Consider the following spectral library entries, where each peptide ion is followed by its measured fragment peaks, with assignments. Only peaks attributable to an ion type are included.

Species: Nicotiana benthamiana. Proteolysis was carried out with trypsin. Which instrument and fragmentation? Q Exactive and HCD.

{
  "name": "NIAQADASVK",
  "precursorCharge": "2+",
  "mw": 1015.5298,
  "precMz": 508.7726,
  "MZ": [200.1391, 228.1340, 246.1811, 299.1721, 333.2139, 404.2495, 519.2774, 590.3129, 700.3684, 701.3469, 718.3720, 771.3990, 789.4089],
  "rel_int": [100, 24, 6, 9, 7, 13, 8, 17, 4, 10, 18, 4, 94],
  "ann": ["a(2)", "b(2)", "y(2)", "b(3)", "y(3)", "y(4)", "y(5)", "y(6)", "y(7)-H2O", "y(7)-NH3", "y(7)", "y(8)-H2O", "y(8)"]
}
Chance of being right: 99%

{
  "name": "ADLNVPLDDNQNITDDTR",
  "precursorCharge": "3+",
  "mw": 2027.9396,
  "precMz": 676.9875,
  "MZ": [175.1186, 183.1491, 186.1241, 187.0716, 197.1266, 200.1391, 201.1235, 211.1433, 214.1181, 228.1337, 229.1164, 272.1582, 276.1662, 300.1550, 326.1697, 327.2017, 343.1610, 386.2006, 391.1929, 396.1853, 397.1707, 414.1964, 441.1970, 485.2717, 496.2393, 506.2207, 513.2657, 555.2426, 607.2672, 683.2981, 720.3507, 749.8446, 750.3339, 758.8460, 817.3701, 834.3937, 962.4556, 1076.4983, 1191.5255, 1289.5237, 1306.5448],
  "rel_int": [14, 28, 10, 9, 6, 7, 9, 12, 8, 29, 5, 5, 71, 15, 13, 6, 12, 5, 18, 6, 5, 34, 17, 16, 16, 19, 43, 11, 100, 16, 32, 7, 24, 65, 8, 46, 7, 12, 10, 9, 27],
  "ann": ["y(1)", "PL-CO internal", "NV-CO internal", "b(2)", "VP internal", "LN-CO internal", "DL-CO internal", "PL internal", "NV internal", "LN internal", "DL internal", "a(3)", "y(2)", "b(3)", "PLD internal", "LNV internal", "DLN internal", "a(4)", "y(3)", "b(4)-H2O", "b(4)-NH3", "b(4)", "PLDD internal", "a(5)", "b(5)-NH3", "y(4)", "b(5)", "PLDDN internal", "y(5)", "PLDDNQ internal", "y(6)", "y(13)-H2O++", "y(13)-NH3++", "y(13)++", "y(7)-NH3", "y(7)", "y(8)", "y(9)", "y(10)", "y(11)-NH3", "y(11)"]
}
Chance of being right: 99%